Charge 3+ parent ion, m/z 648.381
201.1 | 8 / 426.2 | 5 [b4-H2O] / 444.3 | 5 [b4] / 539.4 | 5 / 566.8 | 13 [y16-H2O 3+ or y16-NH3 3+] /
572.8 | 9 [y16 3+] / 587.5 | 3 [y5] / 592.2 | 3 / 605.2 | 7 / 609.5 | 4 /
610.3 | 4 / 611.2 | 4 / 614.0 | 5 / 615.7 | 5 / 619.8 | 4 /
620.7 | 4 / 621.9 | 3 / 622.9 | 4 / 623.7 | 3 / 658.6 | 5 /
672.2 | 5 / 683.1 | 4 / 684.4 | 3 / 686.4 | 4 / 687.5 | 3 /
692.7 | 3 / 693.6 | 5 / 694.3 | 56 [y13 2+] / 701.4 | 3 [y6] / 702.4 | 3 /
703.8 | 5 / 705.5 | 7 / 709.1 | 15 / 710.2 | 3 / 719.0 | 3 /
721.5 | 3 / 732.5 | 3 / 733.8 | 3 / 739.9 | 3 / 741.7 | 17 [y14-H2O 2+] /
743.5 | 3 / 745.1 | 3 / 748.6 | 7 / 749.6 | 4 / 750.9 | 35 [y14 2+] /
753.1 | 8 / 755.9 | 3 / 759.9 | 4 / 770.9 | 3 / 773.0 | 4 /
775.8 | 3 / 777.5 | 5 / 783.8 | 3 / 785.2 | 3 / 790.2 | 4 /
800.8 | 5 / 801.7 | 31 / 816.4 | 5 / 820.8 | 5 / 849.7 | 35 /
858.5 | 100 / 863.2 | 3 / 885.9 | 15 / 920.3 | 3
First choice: DINTIAASVKKTNRIVTV, 99%
Bond coverage: 5 of 17
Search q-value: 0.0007
Protein: Pyruvate dehydrogenase E1 component subunit beta, mitochondrial (pdb1, Q09171)
Residues: 281-298
Taxon: Schizosaccharomyces pombe

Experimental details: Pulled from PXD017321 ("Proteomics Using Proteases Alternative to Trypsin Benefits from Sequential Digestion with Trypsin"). Organism: Schizosaccharomyces pombe OY26. Conditions of this sample: strain: oy26; material: whole cell lysate; extract: in-gel digest with AspN. Protease: Asp-N. Note that the data were acquired on LTQ Orbitrap Elite with CID fragmentation. Fragment masses are of low resolution, good to about 0.5 m/z.